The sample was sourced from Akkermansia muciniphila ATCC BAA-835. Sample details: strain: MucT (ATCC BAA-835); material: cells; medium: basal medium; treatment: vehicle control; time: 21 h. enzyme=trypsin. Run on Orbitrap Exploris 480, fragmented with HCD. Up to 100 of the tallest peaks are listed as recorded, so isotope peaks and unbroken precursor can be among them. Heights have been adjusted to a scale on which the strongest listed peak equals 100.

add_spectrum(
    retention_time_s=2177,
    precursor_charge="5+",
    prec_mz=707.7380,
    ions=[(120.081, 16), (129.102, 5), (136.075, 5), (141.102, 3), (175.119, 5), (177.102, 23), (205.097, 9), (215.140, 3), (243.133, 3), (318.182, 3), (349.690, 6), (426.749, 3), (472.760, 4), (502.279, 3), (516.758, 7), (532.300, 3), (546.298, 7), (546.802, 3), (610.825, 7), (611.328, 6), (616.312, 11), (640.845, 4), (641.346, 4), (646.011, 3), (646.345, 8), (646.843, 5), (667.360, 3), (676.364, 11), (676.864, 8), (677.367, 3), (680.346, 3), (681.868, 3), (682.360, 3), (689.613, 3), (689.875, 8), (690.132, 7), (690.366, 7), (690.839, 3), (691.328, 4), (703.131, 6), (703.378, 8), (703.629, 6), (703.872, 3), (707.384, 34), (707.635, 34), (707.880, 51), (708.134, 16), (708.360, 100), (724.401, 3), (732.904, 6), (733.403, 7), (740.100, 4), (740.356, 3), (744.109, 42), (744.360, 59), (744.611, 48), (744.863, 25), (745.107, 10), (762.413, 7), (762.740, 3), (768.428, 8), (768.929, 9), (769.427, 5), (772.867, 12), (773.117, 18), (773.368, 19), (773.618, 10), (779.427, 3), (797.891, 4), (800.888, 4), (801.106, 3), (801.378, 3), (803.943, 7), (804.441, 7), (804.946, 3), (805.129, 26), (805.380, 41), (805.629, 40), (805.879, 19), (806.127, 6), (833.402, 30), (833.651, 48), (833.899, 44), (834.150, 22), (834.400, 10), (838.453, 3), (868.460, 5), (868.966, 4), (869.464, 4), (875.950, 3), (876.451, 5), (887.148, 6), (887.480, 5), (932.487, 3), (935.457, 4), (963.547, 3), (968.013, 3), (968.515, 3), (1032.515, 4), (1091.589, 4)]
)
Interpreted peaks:
- 120.081: immonium F
- 136.075: immonium Y
- 175.119: y1
- 177.102: a2
- 205.097: b2
- 318.182: b3
- 349.690: y5++
Candidate peptides: {"GFLEDPEWNRLQQRGDVDFAYANDFGRYR": "low, 60%", "none of these": "low, 40%"}
Observed mass: 3533.654 Da